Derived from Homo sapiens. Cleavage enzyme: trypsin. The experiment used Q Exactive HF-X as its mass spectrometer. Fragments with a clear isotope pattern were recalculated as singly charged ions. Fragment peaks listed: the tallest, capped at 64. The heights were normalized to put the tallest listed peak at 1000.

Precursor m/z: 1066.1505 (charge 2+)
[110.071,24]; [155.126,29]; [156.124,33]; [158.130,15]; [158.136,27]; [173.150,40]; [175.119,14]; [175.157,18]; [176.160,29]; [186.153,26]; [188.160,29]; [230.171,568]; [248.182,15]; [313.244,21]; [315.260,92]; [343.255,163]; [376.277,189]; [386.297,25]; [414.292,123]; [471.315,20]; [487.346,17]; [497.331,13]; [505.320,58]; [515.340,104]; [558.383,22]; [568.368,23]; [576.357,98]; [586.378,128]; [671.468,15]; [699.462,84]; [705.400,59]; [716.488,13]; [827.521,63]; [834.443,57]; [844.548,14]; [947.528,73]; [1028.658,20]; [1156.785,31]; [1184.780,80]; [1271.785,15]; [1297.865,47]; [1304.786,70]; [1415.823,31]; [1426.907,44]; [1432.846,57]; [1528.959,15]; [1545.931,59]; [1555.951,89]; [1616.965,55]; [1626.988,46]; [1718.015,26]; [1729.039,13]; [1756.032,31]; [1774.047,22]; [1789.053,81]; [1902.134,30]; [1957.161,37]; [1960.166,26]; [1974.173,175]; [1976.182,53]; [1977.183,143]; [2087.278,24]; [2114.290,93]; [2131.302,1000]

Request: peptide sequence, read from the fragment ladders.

The neutral mass of the precursor (m/z 1066.1505, 2+) is 2130.286 Da.

The y-ion series, read from the C-terminus, with a start of 19.018 (water plus a proton):
y1 376.277: +357.259 = K(+229.16)
y2 505.320: +129.043 = E
y3 576.357: +71.037 = A
y4 705.400: +129.043 = E
y5 834.443: +129.043 = E
y6 947.528: +113.085 = L/I
y7 1304.786: +357.258 = K(+229.16)
y8 1432.846: +128.060 = Q
y9 1545.931: +113.085 = L/I
y10 1616.965: +71.034 = A
y11 1718.015: +101.050 = T
y12 1789.053: +71.038 = A
Interval from the last y ion to the full peptide (MH+): 342.24 = L/I with the terminal +229.16

The b ladder begins at 1.007 (a proton) and is read from the N-terminus:
b1 343.255: +342.248 = L/I with the terminal +229.16
b2 414.292: +71.037 = A
b3 515.340: +101.048 = T
b4 586.378: +71.038 = A
b5 699.462: +113.084 = L/I
b6 827.521: +128.059 = Q
b7 1184.780: +357.259 = K(+229.16)
b8 1297.865: +113.085 = L/I
b9 1426.907: +129.042 = E
b10 1555.951: +129.044 = E
b11 1626.988: +71.037 = A
b12 1756.032: +129.044 = E
MH+ less water exceeds the last b ion by 357.25, corresponding to K(+229.16)

This spectrum was matched to [TMT6plex]-LATALQK[TMT6plex]LEEAEK[TMT6plex], which has a computed mass of 2130.287 Da. Caveat: nothing in these steps tells L from I.

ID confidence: very high, 99%
Fragment matches: intact tag (230.171) | a1 (315.260) | b1 (343.255) | y1 (376.277) | a2 (386.297) | b2 (414.292) | a3 (487.346) | b3-H2O (497.331) | y2 (505.320) | b3 (515.340) | a4 (558.383) | b4-H2O (568.368) | y3 (576.357) | b4 (586.378) | a5 (671.468) | b5 (699.462) | y4 (705.400) | b6 (827.521) | y5 (834.443) | y6 (947.528) | a7 (1156.785) | b7 (1184.780) | b8 (1297.865) | y7 (1304.786) | y8-NH3 (1415.823) | b9 (1426.907) | y8 (1432.846) | y9 (1545.931) | b10 (1555.951) | y10 (1616.965) | b11 (1626.988) | y11 (1718.015) | b12 (1756.032) | y12 (1789.053) | p (2131.302)